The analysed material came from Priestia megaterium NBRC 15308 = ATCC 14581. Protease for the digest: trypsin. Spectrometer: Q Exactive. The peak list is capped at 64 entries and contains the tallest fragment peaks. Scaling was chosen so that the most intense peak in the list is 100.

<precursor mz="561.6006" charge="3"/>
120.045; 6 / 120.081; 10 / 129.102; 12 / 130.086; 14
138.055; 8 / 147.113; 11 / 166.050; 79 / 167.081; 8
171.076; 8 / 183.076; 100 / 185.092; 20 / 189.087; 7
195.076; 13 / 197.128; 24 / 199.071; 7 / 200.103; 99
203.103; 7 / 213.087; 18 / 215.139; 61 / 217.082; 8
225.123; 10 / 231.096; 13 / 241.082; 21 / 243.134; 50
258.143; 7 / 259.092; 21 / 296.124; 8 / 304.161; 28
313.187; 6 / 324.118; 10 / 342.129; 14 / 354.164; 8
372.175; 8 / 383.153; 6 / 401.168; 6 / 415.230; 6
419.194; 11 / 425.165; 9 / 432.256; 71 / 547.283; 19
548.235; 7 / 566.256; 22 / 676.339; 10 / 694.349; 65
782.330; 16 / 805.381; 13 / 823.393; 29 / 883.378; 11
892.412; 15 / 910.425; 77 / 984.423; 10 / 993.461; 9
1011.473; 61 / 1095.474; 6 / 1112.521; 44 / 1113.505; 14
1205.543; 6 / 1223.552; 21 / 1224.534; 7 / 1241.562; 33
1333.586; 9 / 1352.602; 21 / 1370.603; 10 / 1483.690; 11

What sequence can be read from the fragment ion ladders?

Precursor at m/z 561.6006 and 3+, hence neutral mass 1681.780 Da.

y series, read from the C-terminus, starting from water plus a proton (19.018):
y1 147.113: +128.095 = K
y3 432.256: +285.143 = possibly E + R, or V + W
y4 547.283: +115.027 = D
y5 694.349: +147.066 = F
y6 823.393: +129.044 = E
y7 910.425: +87.032 = S
y8 1011.473: +101.048 = T
y9 1112.521: +101.048 = T
y10 1241.562: +129.041 = E
y11 1370.603: +129.041 = E
y12 1483.690: +113.087 = L/I
Last y ion to whole peptide (MH+): 199.10 = possibly A + Q

b series, read from the N-terminus, starting from a proton (1.007):
b2 200.103: +199.096 = possibly A + Q
b3 313.187: +113.084 = L/I

The steps fix [199.096 Da]LEETTSEFD[285.143 Da]K, where a mass stands for residues that they leave open. L = Leu or Ile.

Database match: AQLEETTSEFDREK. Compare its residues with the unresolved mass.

AQ accounts for the 199.096 gap (calc. 199.096).
RE accounts for the 285.143 gap (calc. 285.144).
Peptide mass: 1681.780 Da (calculated).

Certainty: 0.99
Peak assignments:
y1+	147.113
y3+	432.256
y4+	547.283
y5+	694.349
y6+	823.393
y7+	910.425
y8+	1011.473
y9+	1112.521
y10+	1241.562
y11+	1370.603
y12+	1483.690
b2+	200.103
b3+	313.187
y1-H2O+	129.102
y1-NH3+	130.086
y2-H2O+	258.143
y3-NH3+	415.230
y5-H2O+	676.339
y6-H2O+	805.381
y7-H2O+	892.412
y8-H2O+	993.461
y10-H2O+	1223.552
y10-NH3+	1224.534
y11-H2O+	1352.602
b2-NH3+	183.076
TS-H2O internal	171.076
TT-H2O internal	185.092
TS internal	189.087
SE-H2O internal	199.071
TT internal	203.103
ET-H2O internal	213.087
LE-CO internal	215.139
SE internal	217.082
LE-H2O internal	225.123
ET internal	231.096
EE-H2O internal	241.082
LE internal	243.134
EE internal	259.092
LEE-H2O internal	354.164
LEE internal	372.175
imm. F	120.081